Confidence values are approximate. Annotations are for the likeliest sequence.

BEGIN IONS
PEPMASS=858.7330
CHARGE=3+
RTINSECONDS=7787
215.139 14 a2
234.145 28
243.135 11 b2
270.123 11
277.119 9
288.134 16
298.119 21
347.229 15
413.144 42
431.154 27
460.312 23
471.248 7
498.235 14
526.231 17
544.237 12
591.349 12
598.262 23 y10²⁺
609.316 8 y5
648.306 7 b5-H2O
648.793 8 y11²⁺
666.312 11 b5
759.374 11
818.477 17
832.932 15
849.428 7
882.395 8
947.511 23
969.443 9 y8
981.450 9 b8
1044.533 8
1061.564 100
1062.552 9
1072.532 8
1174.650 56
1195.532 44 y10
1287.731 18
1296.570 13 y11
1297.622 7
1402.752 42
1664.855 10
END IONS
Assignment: ELFEFVTDPSITPENMDGYLEK
Chance of being right: 0.90
Modifications: none; Elemental formula: C116H172N24O40S; Monoisotopic mass: 2573.1883 Da; Precursor mass error: -4.3 ppm; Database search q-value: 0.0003; Neutral mass: 2573.177 Da
Looks chimeric with: EWDLLNENIMLLSK (2+, m/z 859.44): y2 234.145 | y3 347.229 | b3 431.154 | y4 460.312 | b4 544.237 | y5 591.349 | y7 818.477 | y9 1061.564 | y10 1174.650 | y11 1287.731 | y12 1402.752

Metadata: Organism(s): Cricetulus griseus. The study asks how lowering culture temperature changes the proteome of a monoclonal antibody-producing CHO-K1 cell line. Shake-flask cultures were grown at 37 °C, and after 48 h some flasks were shifted to 31 °C while the others stayed at 37 °C. Cells were sampled for label-free LC-MS/MS proteomics. Conditions of this sample: strain: CHO-K1 (monoclonal antibody producing); material: cells; medium: SFM-II; treatment: temperature shift to 31 °C. Peptides were produced with trypsin as the protease. MS2 spectra: HCD, acquired on Orbitrap Eclipse.